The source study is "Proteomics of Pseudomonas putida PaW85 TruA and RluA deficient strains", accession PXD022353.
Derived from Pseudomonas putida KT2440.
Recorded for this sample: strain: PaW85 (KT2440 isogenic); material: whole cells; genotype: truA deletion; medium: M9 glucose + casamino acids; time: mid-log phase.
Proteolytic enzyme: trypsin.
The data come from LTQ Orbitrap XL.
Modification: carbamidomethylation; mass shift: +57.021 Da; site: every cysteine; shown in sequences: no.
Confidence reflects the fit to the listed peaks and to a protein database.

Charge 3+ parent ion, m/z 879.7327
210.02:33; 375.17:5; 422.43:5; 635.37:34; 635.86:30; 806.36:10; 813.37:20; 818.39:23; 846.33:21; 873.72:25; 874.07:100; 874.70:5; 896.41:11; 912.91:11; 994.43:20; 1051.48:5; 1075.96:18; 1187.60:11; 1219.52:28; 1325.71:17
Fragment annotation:
818.39 → y7+
912.91 → y16++
994.43 → y17++ +Y
1075.96 → y18++ +Y
1219.52 → y21++ +TAD
813.37 → b7+
1051.48 → b9+ +TH
806.36 → b14++
896.41 → b8-H2O+
873.72 → parent-H2O+++
874.07 → parent-NH3+++
Top hit: KATADYYTHQVSMDAHGAHQSYR
Confidence in the match: 0.90
Molecular formula: C113H165N35O37S; Monoisotopic mass: 2636.1826 Da; From protein: Gluconate 2-dehydrogenase flavoprotein subunit (PP_3383, Q88HH5); Taxon: Pseudomonas putida; Order not fixed by the main ion series: K1-A2, T3-D5, T8-H9, Q10-D14, A15-H16, G17-R23